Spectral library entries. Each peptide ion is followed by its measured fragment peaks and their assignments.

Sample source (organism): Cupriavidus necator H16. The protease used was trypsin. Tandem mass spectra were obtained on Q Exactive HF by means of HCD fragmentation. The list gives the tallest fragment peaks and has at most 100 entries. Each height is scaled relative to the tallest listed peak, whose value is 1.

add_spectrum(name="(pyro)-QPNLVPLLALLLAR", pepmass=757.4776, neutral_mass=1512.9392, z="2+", mass_to_charge=[979.667, 323.135, 408.224, 436.219, 133.086, 209.829, 535.288, 200.140, 177.112, 1078.732, 299.062, 507.293, 395.102, 124.081, 209.817, 451.164, 117.091, 146.094, 359.029, 175.119, 769.528, 228.134, 304.191, 656.446, 355.070, 585.405, 980.785, 120.081, 211.145, 882.608, 359.239, 239.095, 962.648], h=[1.00, 0.51, 0.39, 0.27, 0.17, 0.10, 0.06, 0.05, 0.05, 0.05, 0.05, 0.04, 0.04, 0.03, 0.03, 0.03, 0.03, 0.03, 0.03, 0.03, 0.03, 0.02, 0.02, 0.02, 0.01, 0.01, 0.01, 0.01, 0.01, 0.01, 0.01, 0.01, 0.01], annotation=["y9+", "b3+", "a4+", "b4+", "", "", "b5+", "int(NL-CO)", "", "y10+", "", "a5+", "", "", "", "", "", "", "", "y1+", "y7+", "int(NL)", "", "y6+", "", "y5+", "", "", "int(PL)", "y8+", "y3+", "", "y9-NH3+"])
Chance of being right: 99%

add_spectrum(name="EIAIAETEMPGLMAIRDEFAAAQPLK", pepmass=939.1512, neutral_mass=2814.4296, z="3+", mass_to_charge=[1195.099, 314.171, 914.493, 357.249, 1159.580, 1095.058, 215.139, 980.013, 243.134, 296.160, 1044.535, 1251.641, 1287.160, 385.208, 381.249, 1471.736, 409.244, 427.255, 2032.950, 1150.576, 1833.863, 399.260, 1186.094, 1827.984, 268.165, 1961.912, 197.128, 201.087, 498.292, 480.281, 1832.866, 211.144, 225.123, 514.250, 485.308, 468.282, 556.344, 256.165, 1603.779, 627.383, 1602.774, 615.298, 467.298, 339.239, 431.178, 974.528, 1177.089, 260.197, 1035.528, 231.098, 302.135, 470.297, 1904.892, 698.418, 597.289, 1731.810, 413.165, 1762.813, 1192.594, 780.918, 845.492, 710.371, 443.215, 865.965, 1560.824, 1086.552, 284.124, 1344.669, 526.250, 627.333, 905.987, 213.087, 1343.682, 1429.774, 1278.649, 1122.558, 839.413, 544.206, 360.140, 736.374, 715.395, 857.426, 340.187, 1065.518, 486.218, 562.218, 342.130, 304.214, 1121.552, 486.256, 330.129, 1691.776, 1073.536, 837.957, 706.312, 744.343, 1245.652, 1704.805, 1243.135, 2146.032], h=[1.00, 0.75, 0.65, 0.63, 0.48, 0.46, 0.41, 0.34, 0.31, 0.27, 0.24, 0.18, 0.16, 0.15, 0.13, 0.13, 0.13, 0.12, 0.11, 0.11, 0.10, 0.10, 0.09, 0.08, 0.08, 0.08, 0.07, 0.07, 0.07, 0.07, 0.06, 0.06, 0.06, 0.06, 0.06, 0.06, 0.05, 0.05, 0.05, 0.04, 0.04, 0.04, 0.04, 0.04, 0.04, 0.04, 0.03, 0.03, 0.03, 0.03, 0.03, 0.03, 0.03, 0.03, 0.03, 0.03, 0.03, 0.03, 0.03, 0.03, 0.03, 0.03, 0.03, 0.03, 0.03, 0.03, 0.03, 0.03, 0.03, 0.02, 0.02, 0.02, 0.02, 0.02, 0.02, 0.02, 0.02, 0.02, 0.02, 0.02, 0.02, 0.02, 0.02, 0.02, 0.02, 0.02, 0.02, 0.02, 0.02, 0.02, 0.02, 0.02, 0.02, 0.02, 0.02, 0.02, 0.02, 0.02, 0.02, 0.02], annotation=["y22++", "b3+", "y17++", "y3+", "y21++", "y20++", "a2+", "y18++", "b2+", "b3-H2O+", "y19++", "y23++", "y24++", "int(AIAE)", "", "", "b4-H2O+", "b4+", "", "y21-H2O++", "", "a4+", "y22-H2O++", "y17+", "int(PGL)", "", "", "int(AE)", "b5+", "b5-H2O+", "", "int(PL)", "b2-H2O+", "", "y4+", "y4-NH3+", "y5+", "int(AIA)", "", "y6+", "", "", "y4-H2O+", "y3-H2O+", "int(AETE)", "y9+", "", "y2+", "y19-H2O++", "int(ET)", "int(AET)", "a5+", "", "y7+", "", "", "", "", "", "y14++", "y8+", "b7-H2O+", "", "y16++", "y14+", "y20-NH3++", "int(AET-H2O)", "", "", "b6+", "y17-NH3++", "int(ET-H2O)", "", "y13+", "", "", "b8-H2O+", "", "int(ETE)", "", "y13++", "b8+", "", "", "", "", "int(ETE-H2O)", "", "b21-H2O++", "", "", "", "", "", "", "", "y11+", "", "y23-NH3++", ""])
Chance of being right: 99%